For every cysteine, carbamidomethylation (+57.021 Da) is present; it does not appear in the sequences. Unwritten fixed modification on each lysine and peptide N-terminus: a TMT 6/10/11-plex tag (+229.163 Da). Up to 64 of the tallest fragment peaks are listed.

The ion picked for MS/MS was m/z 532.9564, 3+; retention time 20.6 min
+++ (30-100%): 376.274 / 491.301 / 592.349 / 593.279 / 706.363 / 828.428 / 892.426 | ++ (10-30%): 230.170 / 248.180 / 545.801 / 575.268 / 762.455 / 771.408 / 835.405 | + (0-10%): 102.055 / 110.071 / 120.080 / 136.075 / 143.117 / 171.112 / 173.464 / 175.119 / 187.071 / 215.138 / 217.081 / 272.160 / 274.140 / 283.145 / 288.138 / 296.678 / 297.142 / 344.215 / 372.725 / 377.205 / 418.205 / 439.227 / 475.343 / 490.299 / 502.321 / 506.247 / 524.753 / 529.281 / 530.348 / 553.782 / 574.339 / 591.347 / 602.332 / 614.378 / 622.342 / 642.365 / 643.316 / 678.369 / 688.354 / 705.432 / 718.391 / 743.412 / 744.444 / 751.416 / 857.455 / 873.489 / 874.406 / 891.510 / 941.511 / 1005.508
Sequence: M[Oxidation]ESLEGLTDK, probability 0.99
Share of listed intensity explained: 80% | Cleavages seen: 9 of 9 | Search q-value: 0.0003 | Source protein: NADH dehydrogenase-like protein (CTHT_0014320, G0S1P3) | Position in protein: 72-81 | Neutral mass: 1595.847 Da | Order not fixed by the main ion series: none
Peak identities:
102.055: imm. E
143.117: GL-CO internal
171.112: GL internal
187.071: EG internal
215.138: LT internal
217.081: ES internal
230.170: tag ion
272.160: GLT internal
296.678: y3++
344.215: y4-H2O++
372.725: y5-H2O++
376.274: y1
377.205: b1
491.301: y2
506.247: b2
529.281: b3-CH4SO
574.339: y3-H2O
575.268: b3-H2O
592.349: y3
593.279: b3
642.365: b4-CH4SO
678.369: a4
688.354: b4-H2O
705.432: y4
706.363: b4
744.444: y5-H2O
762.455: y5
771.408: b5-CH4SO
828.428: b6-CH4SO
835.405: b5
873.489: y6-H2O
892.426: b6
941.511: b7-CH4SO
1005.508: b7

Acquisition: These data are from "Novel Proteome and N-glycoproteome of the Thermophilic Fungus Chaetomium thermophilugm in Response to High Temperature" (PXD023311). Sample species: Thermochaetoides thermophila. Experimental condition: strain: CGMCC 3.17990; material: mycelium; medium: CCM medium; time: 3 days growth; temperature: 30, 50 and 55 °C mixed in one TMT set; fraction: 7. Digestion was done with trypsin. Spectra were recorded on Q Exactive Plus using HCD fragmentation.